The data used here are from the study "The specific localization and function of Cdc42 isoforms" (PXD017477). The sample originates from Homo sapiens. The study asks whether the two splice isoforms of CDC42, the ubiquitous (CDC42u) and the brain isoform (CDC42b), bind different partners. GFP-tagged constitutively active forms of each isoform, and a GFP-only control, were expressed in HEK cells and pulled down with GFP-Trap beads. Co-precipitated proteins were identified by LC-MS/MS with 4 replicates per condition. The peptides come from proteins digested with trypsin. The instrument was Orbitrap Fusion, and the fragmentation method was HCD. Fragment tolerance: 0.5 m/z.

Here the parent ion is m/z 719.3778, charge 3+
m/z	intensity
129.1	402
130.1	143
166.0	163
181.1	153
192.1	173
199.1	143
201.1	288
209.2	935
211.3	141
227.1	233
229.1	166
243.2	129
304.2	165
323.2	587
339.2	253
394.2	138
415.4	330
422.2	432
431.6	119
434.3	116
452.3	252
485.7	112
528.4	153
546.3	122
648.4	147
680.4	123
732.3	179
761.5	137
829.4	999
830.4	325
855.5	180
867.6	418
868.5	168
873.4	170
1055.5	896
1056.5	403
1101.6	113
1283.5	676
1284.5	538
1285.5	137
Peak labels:
181.1  a2
192.1  b2-NH3
209.2  b2
304.2  y2
323.2  b3
394.2  a4
415.4  y7²⁺
422.2  b4
485.7  b9²⁺
528.4  y9²⁺
546.3  y4
732.3  y6
829.4  y7
830.4  y7+i
855.5  b8-H2O
873.4  b8
1055.5  y9
1056.5  y9+i
1101.6  b10
1283.5  y11
1284.5  y11+i
Proposed sequence: AHNVPLKLPMPEPGELEER
Assignment confidence: 99%
Could also be: none
Modified residues: none
Monoisotopic mass: 2155.1096 Da
Mass error: +0.9 ppm
Taxon: Homo sapiens
Order not shown by the fragments: A1-H2, P5-L8, P11-E12, G14-E15, L16-E17, E18-R19